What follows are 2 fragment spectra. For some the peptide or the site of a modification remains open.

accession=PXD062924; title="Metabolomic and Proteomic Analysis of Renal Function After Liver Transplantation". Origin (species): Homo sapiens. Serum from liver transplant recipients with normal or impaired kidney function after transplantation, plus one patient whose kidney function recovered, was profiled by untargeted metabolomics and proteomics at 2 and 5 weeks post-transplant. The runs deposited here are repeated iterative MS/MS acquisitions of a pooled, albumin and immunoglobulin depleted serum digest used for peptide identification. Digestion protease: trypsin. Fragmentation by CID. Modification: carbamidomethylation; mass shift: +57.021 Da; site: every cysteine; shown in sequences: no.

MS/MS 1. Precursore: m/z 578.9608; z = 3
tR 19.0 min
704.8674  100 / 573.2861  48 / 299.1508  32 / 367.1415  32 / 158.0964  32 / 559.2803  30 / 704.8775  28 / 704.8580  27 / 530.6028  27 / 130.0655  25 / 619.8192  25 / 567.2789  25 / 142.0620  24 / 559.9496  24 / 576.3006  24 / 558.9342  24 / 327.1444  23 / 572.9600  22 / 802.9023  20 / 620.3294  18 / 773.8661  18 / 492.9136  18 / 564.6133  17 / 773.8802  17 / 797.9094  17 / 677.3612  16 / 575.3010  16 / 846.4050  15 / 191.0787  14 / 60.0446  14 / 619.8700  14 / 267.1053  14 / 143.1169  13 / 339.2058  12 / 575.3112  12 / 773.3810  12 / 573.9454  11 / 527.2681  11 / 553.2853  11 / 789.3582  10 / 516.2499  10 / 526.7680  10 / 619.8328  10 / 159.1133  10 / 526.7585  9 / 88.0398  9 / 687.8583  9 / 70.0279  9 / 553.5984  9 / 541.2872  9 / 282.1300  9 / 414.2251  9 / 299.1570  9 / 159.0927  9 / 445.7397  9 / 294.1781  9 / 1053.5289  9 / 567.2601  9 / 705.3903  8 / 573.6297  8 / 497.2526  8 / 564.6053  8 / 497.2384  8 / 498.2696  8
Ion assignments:
- 575.3010: y5
- 526.7680: y9^2
- 576.3006: y10^2
- 619.8192: y11^2
- 704.8674: y13^2
- 797.9094: y14^2
- 327.1444: b2
- 497.2526: b4
- 846.4050: b7
- 367.1415: b3-NH3
- 567.2601: b5-NH3
- 299.1508: a2
- 572.9600: precursor-H2O^3
- 573.2861: precursor-NH3^3
- 60.0446: immonium S
- 88.0398: immonium D
- 159.0927: immonium W
- 527.2681: y9^2 isotope
Interpretation: [Delta:H(2)C(2)]-NWGLSVYADKPETTK
Conf.: 70%

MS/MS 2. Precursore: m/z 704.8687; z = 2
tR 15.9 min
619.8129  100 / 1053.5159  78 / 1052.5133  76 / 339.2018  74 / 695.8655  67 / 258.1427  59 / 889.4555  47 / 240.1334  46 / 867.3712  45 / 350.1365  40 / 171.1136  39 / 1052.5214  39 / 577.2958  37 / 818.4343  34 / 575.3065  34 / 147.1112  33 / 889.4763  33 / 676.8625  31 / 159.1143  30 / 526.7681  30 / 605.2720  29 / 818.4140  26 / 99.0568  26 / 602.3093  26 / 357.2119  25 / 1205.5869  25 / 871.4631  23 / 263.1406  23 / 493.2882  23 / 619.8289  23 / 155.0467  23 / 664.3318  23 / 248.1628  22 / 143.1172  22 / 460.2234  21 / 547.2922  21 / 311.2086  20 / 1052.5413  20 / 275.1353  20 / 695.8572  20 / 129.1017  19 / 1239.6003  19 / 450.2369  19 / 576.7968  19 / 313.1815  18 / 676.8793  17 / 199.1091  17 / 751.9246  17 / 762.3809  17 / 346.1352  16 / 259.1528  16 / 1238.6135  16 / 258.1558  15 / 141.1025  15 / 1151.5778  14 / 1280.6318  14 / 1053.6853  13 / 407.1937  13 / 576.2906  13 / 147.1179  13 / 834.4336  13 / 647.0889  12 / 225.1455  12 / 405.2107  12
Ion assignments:
- 147.1112: y1
- 248.1628: y2
- 575.3065: y5
- 818.4343: y7
- 889.4555: y8
- 1052.5214: y9
- 526.7681: y9^2
- 1151.5778: y10
- 576.2906: y10^2
- 1238.6135: y11
- 619.8129: y11^2
- 171.1136: b2
- 258.1427: b3
- 357.2119: b4
- 834.4336: b8
- 129.1017: y1-H2O
- 871.4631: y8-H2O
- 240.1334: b3-H2O
- 339.2018: b4-H2O
- 143.1172: a2
- 695.8655: precursor-H2O^2
Interpretation: GLSVYADKPETTK
Conf.: 99%
Mass error: -1.2 ppm
Share of listed intensity explained: 43%
Protein: Alpha-1-acid glycoprotein 1 (ORM1, P02763)
Protein's organism: Homo sapiens